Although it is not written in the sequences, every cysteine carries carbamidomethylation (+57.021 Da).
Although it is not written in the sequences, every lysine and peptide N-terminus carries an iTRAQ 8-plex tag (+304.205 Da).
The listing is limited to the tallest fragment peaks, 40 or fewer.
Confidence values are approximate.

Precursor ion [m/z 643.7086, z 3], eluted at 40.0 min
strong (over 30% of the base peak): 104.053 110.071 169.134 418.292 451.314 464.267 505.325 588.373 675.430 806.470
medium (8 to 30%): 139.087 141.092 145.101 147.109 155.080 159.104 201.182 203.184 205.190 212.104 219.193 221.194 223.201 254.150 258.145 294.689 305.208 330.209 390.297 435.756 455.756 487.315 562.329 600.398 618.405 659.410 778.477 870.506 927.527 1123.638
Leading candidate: ISLGMPVGPNAHK [0.99]
Molecular formula: C72[13C]14H145N23[15N]2O22S | Calculated mass: 1928.1127 Da | Mass error: -4.5 ppm | Explained intensity: 77% | Bond coverage: 10 of 12 | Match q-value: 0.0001 | Order not shown by the fragments: P6-V7, P9-N10
Marked peaks: {"104.053": "imm. M", "110.071": "imm. H", "155.080": "GP internal", "212.104": "PN internal", "254.150": "PVG internal", "258.145": "SLG internal", "294.689": "y(2)++", "305.208": "tag ion", "330.209": "y(3)++", "390.297": "a(1)", "418.292": "b(1)", "435.756": "y(5)++", "451.314": "y(1)", "455.756": "y(6)-NH3++", "464.267": "y(6)++", "487.315": "b(2)-H2O", "505.325": "b(2)", "562.329": "y(8)++", "588.373": "y(2)", "600.398": "b(3)-H2O", "618.405": "b(3)", "659.410": "y(3)", "675.430": "b(4)", "778.477": "a(5)", "806.470": "b(5)", "870.506": "y(5)", "927.527": "y(6)", "1123.638": "y(8)"}

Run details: Origin (species): Capra hircus. Sample details: strain: Anhui white goat; material: ovary; itraq mix: prepubertal and pubertal ovaries. Protein digestion was performed with trypsin. MS instrument: Q Exactive HF.